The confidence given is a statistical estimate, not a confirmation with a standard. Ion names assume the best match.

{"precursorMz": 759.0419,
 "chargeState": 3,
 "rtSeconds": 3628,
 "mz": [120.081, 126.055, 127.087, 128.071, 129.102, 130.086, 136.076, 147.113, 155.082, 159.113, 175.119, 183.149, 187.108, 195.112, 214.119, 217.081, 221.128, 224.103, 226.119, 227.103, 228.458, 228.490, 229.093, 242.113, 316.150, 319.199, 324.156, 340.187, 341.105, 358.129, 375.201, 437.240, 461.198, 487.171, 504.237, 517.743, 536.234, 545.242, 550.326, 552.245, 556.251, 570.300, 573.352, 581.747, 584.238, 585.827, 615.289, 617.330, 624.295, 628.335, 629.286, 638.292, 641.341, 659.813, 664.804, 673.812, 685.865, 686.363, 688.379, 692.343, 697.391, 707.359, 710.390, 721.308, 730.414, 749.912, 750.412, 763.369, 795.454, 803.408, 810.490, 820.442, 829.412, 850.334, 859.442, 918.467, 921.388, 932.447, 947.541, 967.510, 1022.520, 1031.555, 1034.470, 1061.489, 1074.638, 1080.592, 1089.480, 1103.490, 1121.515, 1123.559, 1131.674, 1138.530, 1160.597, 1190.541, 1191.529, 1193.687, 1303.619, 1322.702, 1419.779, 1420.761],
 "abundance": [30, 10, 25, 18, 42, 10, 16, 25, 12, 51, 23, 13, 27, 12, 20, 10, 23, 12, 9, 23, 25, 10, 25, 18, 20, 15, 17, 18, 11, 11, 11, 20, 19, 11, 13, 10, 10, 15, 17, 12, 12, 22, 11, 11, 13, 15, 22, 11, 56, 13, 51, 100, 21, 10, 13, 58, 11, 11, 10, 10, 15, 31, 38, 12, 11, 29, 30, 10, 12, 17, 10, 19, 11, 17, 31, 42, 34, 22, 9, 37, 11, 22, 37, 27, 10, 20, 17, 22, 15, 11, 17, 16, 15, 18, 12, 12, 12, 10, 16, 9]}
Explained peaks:
ion	m/z
y1 +R	175.12
y4 +LWV	573.35
y5 +D	688.38
y6 +D	803.41
y7 +E	932.45
y8 +E	1061.49
y9 +E	1190.54
y10 +L	1303.62
b2 +TD	217.08
Leading candidate: TDGKEKEAILEEEDDLWVR (90%)
Modifications: none | Calculated mass: 2274.1016 Da | Bonds covered: 9 of 18 | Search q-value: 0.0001 | Taxon: Homo sapiens | Observed mass: 2274.104 Da | Residues the ladder does not order: T1-D2, G3-I9, L16-V18

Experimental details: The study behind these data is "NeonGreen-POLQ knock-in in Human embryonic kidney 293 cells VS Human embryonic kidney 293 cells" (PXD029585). The sample derives from Homo sapiens. Experimental condition: strain: HEK-293T; material: nuclear extract; extract: mNeonGreen-Trap immunoprecipitation. Proteolytic enzyme: trypsin. The measurements used Orbitrap Exploris 480 as the mass spectrometer and HCD for fragmentation.